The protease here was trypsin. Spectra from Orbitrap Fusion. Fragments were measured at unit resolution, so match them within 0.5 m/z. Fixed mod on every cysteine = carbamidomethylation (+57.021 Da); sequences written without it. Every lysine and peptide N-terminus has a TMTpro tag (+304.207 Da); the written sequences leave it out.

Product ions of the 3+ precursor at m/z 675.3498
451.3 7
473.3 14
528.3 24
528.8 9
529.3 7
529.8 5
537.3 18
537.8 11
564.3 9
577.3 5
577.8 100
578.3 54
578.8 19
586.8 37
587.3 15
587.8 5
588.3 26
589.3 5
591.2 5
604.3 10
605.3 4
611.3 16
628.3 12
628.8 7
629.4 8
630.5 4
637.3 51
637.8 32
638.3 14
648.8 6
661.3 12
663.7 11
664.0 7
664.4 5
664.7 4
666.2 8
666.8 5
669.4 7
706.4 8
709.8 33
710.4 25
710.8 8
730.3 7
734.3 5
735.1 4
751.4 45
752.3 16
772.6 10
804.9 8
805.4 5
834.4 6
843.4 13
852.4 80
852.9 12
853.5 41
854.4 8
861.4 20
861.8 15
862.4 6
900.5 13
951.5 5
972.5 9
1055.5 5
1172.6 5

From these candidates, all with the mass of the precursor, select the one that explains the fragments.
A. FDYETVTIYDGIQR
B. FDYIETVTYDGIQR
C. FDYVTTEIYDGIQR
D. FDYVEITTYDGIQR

Candidate B.

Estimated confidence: very strong, 99%
Matched peaks: 473.3 [y4] | 577.8 [b7-18(2+)] | 586.8 [b7(2+)] | 588.3 [y5] | 589.3 [y5 M+1] | 591.2 [y10(2+)] | 628.3 [b8-18(2+)] | 637.3 [b8(2+)] | 709.8 [b9-18(2+)] | 730.3 [b3] | 734.3 [y6-17] | 751.4 [y6] | 752.3 [y6 M+1] | 804.9 [b11(2+)] | 834.4 [y7-18] | 843.4 [b4] | 852.4 [y7] | 861.4 [b12(2+)] | 951.5 [y8] | 972.5 [b5] | 1055.5 [b6-18] | 1172.6 [b7]